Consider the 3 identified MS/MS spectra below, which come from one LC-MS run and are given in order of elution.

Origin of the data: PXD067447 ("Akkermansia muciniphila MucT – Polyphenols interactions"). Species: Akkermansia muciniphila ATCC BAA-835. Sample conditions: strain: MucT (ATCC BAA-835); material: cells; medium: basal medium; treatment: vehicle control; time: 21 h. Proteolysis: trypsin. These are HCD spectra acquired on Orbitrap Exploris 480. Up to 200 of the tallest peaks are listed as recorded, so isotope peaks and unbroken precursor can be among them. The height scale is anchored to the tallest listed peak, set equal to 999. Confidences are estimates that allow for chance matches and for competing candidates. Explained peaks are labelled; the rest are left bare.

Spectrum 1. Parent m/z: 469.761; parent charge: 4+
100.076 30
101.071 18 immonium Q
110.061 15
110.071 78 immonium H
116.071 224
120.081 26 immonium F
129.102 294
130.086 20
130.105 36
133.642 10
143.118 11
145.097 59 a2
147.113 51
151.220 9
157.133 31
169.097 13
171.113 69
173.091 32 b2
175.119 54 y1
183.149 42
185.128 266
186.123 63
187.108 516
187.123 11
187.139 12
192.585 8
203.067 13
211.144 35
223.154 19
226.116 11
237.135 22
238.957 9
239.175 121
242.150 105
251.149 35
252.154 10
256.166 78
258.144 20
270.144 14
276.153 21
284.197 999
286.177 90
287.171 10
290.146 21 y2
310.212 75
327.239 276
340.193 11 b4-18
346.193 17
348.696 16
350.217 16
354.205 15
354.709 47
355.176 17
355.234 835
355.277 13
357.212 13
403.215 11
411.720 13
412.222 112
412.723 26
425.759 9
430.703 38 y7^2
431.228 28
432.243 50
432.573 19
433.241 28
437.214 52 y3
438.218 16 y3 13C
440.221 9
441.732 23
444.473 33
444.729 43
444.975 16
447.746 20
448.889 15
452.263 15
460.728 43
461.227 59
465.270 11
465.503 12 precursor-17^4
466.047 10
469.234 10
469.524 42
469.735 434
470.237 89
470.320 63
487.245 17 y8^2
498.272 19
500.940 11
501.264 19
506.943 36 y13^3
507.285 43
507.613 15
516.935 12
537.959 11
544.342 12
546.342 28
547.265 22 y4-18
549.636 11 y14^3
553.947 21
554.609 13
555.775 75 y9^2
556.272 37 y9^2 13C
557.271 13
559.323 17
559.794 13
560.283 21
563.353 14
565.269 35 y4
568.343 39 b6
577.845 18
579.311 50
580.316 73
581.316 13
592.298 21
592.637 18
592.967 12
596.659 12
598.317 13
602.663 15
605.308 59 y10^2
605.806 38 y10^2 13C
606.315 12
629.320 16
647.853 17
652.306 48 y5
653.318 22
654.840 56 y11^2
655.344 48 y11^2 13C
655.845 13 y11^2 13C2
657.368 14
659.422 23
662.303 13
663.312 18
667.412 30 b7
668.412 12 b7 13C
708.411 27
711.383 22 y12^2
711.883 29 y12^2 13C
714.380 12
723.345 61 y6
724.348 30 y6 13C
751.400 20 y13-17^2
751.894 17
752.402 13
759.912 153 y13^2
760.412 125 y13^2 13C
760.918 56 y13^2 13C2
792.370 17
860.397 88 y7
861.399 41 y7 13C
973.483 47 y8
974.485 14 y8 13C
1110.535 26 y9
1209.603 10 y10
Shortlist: {"ATGKPLVVHLHASQFDR": "very strong"}
Backbone bonds with an ion: 15 of 16

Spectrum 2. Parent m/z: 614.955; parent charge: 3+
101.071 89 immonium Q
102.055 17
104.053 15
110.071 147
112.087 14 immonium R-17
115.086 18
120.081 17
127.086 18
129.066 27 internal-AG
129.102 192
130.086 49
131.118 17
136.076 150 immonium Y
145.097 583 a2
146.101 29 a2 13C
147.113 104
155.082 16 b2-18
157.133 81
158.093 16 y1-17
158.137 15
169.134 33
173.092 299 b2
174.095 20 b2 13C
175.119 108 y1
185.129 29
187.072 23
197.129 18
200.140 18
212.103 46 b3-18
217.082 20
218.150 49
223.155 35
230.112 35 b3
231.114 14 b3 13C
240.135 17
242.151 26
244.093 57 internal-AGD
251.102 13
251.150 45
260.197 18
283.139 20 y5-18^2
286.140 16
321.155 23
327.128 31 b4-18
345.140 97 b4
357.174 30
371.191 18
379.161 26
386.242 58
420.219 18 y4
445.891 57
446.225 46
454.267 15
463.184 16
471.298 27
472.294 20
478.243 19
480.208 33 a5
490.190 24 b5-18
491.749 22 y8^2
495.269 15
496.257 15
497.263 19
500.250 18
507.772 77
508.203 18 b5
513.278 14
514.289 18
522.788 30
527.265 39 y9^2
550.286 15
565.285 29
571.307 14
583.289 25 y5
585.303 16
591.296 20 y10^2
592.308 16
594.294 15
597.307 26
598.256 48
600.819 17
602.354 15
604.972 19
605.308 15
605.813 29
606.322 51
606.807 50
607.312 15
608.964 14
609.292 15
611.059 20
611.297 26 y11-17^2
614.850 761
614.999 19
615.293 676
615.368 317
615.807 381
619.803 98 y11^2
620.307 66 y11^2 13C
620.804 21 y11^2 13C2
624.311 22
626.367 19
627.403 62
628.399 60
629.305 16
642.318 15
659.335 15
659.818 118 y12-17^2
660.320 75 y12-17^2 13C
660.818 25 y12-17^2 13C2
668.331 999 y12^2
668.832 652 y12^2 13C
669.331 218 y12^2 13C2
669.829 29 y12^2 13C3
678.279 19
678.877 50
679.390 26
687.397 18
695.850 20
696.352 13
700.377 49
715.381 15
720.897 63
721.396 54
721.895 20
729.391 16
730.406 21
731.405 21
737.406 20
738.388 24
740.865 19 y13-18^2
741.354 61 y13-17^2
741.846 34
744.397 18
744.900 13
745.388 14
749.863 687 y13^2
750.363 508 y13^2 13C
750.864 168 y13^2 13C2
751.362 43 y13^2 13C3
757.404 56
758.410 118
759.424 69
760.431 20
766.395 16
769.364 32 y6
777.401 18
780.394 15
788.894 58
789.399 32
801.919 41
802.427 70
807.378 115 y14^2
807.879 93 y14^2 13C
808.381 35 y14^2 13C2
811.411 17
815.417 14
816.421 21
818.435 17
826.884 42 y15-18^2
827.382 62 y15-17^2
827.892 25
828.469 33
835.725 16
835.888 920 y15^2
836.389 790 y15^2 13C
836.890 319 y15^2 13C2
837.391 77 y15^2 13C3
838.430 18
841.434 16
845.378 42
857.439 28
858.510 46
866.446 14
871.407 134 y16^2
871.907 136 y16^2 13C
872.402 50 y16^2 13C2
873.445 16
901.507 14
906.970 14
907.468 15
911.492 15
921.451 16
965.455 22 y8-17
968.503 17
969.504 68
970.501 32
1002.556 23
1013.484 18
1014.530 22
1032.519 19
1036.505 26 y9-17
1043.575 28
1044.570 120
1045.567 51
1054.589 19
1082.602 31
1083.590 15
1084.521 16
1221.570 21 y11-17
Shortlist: {"TAGDYPGQAGRWYGSTR": "very strong"}
Backbone bonds with an ion: 13 of 16
Apparently also in the isolation window: LQDMPEKTVAEVEAKR, 3+, precursor 615.33. Ions: b2 242.151, b3 357.174, y6 731.405, y8 901.507, y9 1002.556

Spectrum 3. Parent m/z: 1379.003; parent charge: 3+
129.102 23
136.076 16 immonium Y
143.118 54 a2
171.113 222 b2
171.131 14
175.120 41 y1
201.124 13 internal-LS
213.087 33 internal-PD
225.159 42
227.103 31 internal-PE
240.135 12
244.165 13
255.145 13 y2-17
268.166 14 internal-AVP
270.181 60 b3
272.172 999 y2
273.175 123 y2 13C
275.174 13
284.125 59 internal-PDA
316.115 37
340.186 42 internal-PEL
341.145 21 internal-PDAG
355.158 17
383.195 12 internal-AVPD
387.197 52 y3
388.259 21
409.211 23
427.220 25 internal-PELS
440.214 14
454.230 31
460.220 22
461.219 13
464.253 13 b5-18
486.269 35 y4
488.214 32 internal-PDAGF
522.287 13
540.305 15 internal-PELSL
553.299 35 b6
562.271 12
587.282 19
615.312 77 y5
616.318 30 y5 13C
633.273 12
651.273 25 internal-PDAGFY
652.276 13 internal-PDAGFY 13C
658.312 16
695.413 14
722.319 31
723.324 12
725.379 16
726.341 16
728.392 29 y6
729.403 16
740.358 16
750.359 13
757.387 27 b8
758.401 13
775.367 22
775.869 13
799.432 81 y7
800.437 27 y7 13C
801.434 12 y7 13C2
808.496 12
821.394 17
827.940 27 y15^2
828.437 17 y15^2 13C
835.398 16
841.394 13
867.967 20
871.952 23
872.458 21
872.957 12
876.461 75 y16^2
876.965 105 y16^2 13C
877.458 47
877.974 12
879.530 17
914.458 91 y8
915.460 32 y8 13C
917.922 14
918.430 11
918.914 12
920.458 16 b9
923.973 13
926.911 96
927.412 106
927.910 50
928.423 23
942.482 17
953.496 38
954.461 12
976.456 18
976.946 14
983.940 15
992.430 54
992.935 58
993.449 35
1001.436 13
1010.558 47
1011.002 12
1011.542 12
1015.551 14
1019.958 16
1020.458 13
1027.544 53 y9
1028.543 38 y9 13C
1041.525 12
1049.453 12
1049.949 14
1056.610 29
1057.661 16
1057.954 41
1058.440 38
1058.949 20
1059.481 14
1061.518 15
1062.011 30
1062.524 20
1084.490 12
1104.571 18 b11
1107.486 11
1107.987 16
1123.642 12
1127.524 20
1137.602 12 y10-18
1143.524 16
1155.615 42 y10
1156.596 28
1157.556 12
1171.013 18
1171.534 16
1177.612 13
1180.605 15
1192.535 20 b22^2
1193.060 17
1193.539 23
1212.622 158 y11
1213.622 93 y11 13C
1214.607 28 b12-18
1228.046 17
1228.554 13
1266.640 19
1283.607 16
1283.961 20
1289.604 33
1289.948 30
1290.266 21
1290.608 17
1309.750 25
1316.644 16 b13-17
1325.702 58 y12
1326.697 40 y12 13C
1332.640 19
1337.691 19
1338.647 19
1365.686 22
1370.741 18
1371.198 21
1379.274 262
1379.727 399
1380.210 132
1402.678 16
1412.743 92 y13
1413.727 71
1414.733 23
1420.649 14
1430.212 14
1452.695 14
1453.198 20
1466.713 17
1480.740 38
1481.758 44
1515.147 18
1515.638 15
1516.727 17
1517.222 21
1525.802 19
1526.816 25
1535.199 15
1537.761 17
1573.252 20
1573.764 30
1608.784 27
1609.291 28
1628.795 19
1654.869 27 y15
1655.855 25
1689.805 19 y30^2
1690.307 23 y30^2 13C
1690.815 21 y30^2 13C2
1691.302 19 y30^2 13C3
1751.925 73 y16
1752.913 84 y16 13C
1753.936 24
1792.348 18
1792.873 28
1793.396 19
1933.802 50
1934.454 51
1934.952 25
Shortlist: {"VAVPDAGFYALQTEREAMGDMMPELSLGQLDAIEVDPR": "very strong"}
Backbone bonds with an ion: 21 of 37